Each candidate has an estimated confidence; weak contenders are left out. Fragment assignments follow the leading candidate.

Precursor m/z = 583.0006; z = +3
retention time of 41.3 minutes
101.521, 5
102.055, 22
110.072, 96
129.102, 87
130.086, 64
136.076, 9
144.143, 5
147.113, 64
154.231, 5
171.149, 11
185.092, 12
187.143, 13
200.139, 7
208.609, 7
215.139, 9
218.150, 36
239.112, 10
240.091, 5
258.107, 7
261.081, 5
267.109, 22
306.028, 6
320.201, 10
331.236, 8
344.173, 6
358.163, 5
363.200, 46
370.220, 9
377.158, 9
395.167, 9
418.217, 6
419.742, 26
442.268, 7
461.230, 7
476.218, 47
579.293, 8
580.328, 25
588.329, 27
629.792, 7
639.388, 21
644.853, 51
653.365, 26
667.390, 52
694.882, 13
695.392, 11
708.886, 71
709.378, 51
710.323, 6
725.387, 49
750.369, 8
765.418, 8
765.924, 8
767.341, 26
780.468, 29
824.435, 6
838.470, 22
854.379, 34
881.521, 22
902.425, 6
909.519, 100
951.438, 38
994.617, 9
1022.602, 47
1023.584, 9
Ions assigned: 102.055 (imm. E), 110.072 (imm. H), 129.102 (y1-H2O), 130.086 (y1-NH3), 147.113 (y1), 185.092 (int(PS)), 200.139 (y2-H2O), 218.150 (y2), 239.112 (int(HE-CO)), 258.107 (int(EQ)), 267.109 (int(HE)), 331.236 (y3), 363.200 (y6²⁺), 370.220 (b3), 377.158 (int(HEQ-H2O)), 395.167 (int(HEQ)), 419.742 (y7²⁺), 442.268 (y4-NH3), 580.328 (b10²⁺), 588.329 (y5), 639.388 (a6), 644.853 (b11²⁺), 667.390 (b6), 708.886 (b12²⁺), 725.387 (y6), 765.418 (b13²⁺), 765.924 (b13²⁺ isotope), 780.468 (b7), 838.470 (y7), 881.521 (a8), 909.519 (b8), 1022.602 (b9)
Proposed peptide: VNRPSLLEIHEQLAK
Match confidence: high, 99%
Could also be: none
Modifications: none
Molecular formula: C77H131N23O23
Mass error: +0.7 ppm
Cleavages seen: 10 of 14
Protein: Solute carrier family 12 member 1 (SLC12A1, Q13621)
Location: 126-140
Organism: Homo sapiens
Observed mass: 1745.980 Da

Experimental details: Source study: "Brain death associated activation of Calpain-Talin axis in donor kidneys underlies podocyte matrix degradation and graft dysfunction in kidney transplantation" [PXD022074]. The sample was sourced from Homo sapiens. Conditions of this sample: run type: fraction series; material: kidney cortex biopsy, pooled; fraction: gel slice 05. Digest: trypsin. MS used: Q Exactive HF.